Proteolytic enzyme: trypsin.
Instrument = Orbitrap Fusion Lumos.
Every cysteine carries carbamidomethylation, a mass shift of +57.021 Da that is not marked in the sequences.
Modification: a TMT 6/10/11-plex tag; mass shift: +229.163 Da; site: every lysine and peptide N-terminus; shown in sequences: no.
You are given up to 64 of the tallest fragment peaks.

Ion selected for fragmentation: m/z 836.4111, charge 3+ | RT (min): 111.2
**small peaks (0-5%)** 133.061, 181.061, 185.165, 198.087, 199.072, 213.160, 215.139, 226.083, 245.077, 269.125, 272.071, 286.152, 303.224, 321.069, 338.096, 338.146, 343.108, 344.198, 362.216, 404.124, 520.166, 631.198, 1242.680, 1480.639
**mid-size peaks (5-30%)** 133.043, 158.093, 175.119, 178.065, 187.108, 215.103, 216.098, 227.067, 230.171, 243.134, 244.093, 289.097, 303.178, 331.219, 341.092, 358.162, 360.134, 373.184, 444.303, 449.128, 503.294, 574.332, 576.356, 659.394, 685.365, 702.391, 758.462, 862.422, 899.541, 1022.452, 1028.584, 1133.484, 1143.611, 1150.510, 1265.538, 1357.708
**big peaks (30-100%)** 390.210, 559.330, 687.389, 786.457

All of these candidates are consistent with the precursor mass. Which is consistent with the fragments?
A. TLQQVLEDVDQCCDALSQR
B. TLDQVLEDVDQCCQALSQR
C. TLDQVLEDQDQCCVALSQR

TLDQVLEDVDQCCQALSQR, option B.

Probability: 0.99
Assigned peaks: {"133.043": "C(cam) immonium", "158.093": "y1-NH3", "175.119": "y1", "185.165": "internal VL-CO", "187.108": "internal DV-CO", "198.087": "internal SQ-H2O", "213.160": "internal VL", "215.103": "internal DV", "215.139": "internal LE-CO", "216.098": "internal SQ", "227.067": "internal ED-H2O", "230.171": "intact tag", "243.134": "internal LE", "244.093": "internal DQ", "245.077": "internal ED", "286.152": "y2-NH3", "289.097": "internal QC", "303.178": "y2", "303.224": "a1", "321.069": "internal CC", "331.219": "b1", "358.162": "internal LED", "360.134": "internal CQA", "373.184": "y3-NH3", "390.210": "y3", "404.124": "internal DQC", "444.303": "b2", "449.128": "internal QCC", "503.294": "y4", "520.166": "internal CCQA", "559.330": "b3", "574.332": "y5", "659.394": "a4", "685.365": "y6-NH3", "687.389": "b4", "702.391": "y6", "758.462": "a5", "786.457": "b5", "862.422": "y7", "899.541": "b6", "1022.452": "y8", "1028.584": "b7", "1133.484": "y9-NH3", "1143.611": "b8", "1150.510": "y9", "1242.680": "b9", "1265.538": "y10", "1357.708": "b10"}